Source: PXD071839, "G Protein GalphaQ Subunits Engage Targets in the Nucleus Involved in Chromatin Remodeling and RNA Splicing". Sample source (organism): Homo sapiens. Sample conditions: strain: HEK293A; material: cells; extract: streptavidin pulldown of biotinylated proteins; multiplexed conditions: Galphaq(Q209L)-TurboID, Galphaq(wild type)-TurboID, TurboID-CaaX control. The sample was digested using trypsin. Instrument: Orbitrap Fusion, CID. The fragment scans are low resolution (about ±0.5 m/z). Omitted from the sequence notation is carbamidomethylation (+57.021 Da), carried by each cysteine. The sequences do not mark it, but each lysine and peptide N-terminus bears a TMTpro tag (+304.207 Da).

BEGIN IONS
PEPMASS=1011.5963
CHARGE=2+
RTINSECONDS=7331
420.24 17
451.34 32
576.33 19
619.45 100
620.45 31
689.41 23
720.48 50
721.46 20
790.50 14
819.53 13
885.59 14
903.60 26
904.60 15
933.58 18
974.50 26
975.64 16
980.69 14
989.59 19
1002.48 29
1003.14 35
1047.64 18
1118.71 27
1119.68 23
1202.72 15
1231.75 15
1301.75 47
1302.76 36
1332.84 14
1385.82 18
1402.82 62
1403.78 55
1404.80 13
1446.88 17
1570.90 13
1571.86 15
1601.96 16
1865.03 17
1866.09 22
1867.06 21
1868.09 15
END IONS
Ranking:
#1 DGVLTLANNVTPAK via the M+1 peak	very likely, 90%
Mods: only the fixed ones; Monoisotopic mass: 2020.1814 Da; Share of listed intensity explained: 80%; Cleavages seen: 11 of 13; Neutral mass: 2021.178 Da (M+1 peak)
Peaks accounted for: b1 420.24 | y1 451.34 | b3 576.33 | y3 619.45 | y3 M+1 620.45 | b4 689.41 | y4 720.48 | y4 M+1 721.46 | b5 790.50 | y5 819.53 | b6-H2O 885.59 | b6 903.60 | b6 M+1 904.60 | y6 933.58 | b7 974.50 | b7 M+1 975.64 | y7 1047.64 | y8 1118.71 | y8 M+1 1119.68 | b9 1202.72 | y9 1231.75 | b10 1301.75 | b10 M+1 1302.76 | y10 1332.84 | b11-NH3 1385.82 | b11 1402.82 | b11 M+1 1403.78 | b13 1570.90 | b13 M+1 1571.86 | y13 1601.96